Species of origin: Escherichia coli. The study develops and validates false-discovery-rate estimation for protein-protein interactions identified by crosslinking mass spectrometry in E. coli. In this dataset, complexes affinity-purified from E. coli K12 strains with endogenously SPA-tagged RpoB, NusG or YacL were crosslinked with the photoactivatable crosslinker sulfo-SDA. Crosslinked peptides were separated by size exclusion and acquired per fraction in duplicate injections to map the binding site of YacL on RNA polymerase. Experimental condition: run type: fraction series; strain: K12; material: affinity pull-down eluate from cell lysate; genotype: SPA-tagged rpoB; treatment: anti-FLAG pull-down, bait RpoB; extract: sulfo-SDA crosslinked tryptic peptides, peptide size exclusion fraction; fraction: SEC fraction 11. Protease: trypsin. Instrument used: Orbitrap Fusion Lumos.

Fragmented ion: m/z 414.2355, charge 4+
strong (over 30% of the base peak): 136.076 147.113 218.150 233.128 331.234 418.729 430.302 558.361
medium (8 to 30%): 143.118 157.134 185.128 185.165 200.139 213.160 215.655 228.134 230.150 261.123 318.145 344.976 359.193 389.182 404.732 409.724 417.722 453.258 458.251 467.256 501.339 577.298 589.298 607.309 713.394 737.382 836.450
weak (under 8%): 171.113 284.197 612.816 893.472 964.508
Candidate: TKESYKVPYGAVLAK, confident
Chemical formula: C77H124N18O22
Precursor error: -0.5 ppm
Share of listed intensity explained: 89%
Bond coverage: 11 of 14
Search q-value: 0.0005
Protein: DNA-directed RNA polymerase subunit beta' (rpoC, P0A8T8)
Neutral mass: 1652.913 Da
Peak annotations: 136.076 (imm. Y) | 143.118 (int AV-CO) | 147.113 (y1) | 157.134 (int LA-CO) | 171.113 (int AV) | 185.128 (int LA) | 185.165 (int VL-CO) | 200.139 (y2-H2O) | 213.160 (int VL) | 215.655 (y4^2+) | 218.150 (y2) | 228.134 (int GAV) | 230.150 (b2) | 233.128 (int PY-CO) | 261.123 (int PY) | 284.197 (int AVL) | 318.145 (int PYG) | 331.234 (y3) | 359.193 (b3) | 389.182 (int PYGA) | 409.724 (b7-H2O^2+) | 418.729 (b7^2+) | 430.302 (y4) | 458.251 (b8-H2O^2+) | 467.256 (b8^2+) | 501.339 (y5) | 558.361 (y6) | 577.298 (b10^2+) | 612.816 (b11^2+) | 737.382 (b6) | 836.450 (b7)